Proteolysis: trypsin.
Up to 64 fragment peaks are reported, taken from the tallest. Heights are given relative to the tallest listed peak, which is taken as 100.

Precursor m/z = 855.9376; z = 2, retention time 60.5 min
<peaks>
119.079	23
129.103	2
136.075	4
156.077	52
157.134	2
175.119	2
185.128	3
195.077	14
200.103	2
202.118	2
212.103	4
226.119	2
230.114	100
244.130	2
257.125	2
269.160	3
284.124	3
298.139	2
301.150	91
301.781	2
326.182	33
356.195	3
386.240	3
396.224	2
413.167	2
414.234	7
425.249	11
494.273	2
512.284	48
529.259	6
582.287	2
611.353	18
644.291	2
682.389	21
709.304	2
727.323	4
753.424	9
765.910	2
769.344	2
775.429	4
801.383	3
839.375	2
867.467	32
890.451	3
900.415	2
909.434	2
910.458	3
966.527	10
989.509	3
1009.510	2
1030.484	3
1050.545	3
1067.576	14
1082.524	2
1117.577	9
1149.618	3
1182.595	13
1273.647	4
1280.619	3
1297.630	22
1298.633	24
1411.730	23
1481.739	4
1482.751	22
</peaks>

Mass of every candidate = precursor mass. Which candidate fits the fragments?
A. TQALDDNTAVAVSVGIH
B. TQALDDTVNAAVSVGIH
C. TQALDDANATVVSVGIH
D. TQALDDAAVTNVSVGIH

Option B. Matched b and y ions stand at 16 for A, 19 for B, 16 for C and 15 for D.

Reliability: 99%
Annotation: 156.077 y1, 269.160 y2, 326.182 y3, 425.249 y4, 512.284 y5, 611.353 y6, 682.389 y7, 753.424 y8, 867.467 y9, 966.527 y10, 1067.576 y11, 1182.595 y12, 1297.630 y13, 1481.739 y15, 230.114 b2, 301.150 b3, 414.234 b4, 529.259 b5, 644.291 b6, 494.273 y5-H2O, 1050.545 y11-NH3, 1280.619 y13-NH3, 212.103 b2-H2O, 284.124 b3-NH3, 396.224 b4-H2O, 727.323 b7-H2O, 1082.524 b11-H2O, 202.118 a2, 386.240 a4, 157.134 internal-AL-CO, 185.128 internal-AL, 200.103 internal-QA, 226.119 internal-SVG-H2O, 244.130 internal-SVG, 257.125 internal-NAA, 356.195 internal-VNAA, 1298.633 y13 iso1